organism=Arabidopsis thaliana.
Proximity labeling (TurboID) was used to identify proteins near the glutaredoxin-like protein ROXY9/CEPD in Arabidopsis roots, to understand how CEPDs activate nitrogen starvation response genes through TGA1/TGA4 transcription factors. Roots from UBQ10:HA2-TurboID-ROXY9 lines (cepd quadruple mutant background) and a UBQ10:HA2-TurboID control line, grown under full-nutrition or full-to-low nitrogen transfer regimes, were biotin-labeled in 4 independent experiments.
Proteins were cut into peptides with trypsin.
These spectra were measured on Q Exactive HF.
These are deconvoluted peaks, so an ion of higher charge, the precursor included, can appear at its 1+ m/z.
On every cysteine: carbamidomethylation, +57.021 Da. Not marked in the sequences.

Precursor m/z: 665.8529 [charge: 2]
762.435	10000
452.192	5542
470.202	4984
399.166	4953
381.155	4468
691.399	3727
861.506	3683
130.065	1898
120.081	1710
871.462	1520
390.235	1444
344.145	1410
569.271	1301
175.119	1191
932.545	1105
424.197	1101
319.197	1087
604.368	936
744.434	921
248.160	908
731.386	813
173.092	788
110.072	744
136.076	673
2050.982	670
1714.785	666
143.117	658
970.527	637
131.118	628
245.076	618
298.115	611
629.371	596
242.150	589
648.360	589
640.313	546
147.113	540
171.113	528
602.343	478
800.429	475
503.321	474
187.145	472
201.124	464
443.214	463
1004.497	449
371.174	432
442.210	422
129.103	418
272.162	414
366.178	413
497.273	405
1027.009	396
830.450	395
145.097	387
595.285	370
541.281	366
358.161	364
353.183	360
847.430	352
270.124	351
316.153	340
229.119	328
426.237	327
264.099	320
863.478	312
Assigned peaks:
y1-H2O	129.103
AV-CO internal	143.117
TA-CO internal	145.097
y1	147.113
AV internal	171.113
TA internal	173.092
AVA internal	242.150
y2	248.160
a2	270.124
TAV internal	272.162
b2	298.115
y3	319.197
a3	371.174
b3-H2O	381.155
y4	390.235
b3	399.166
a4	442.210
b4-H2O	452.192
b4	470.202
y5	503.321
a5	541.281
b5	569.271
y6	604.368
b6	640.313
y7	691.399
y8-H2O	744.434
y8	762.435
y9	861.506
y10	932.545
Best match: [-17.0265]-QWTAVASTIAATK
Posterior probability: 99%
Elemental formula: C60H95N15O19
Explained intensity: 70%
Backbone bonds with an ion: 11 of 12
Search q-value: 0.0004
Observed mass: 1329.691 Da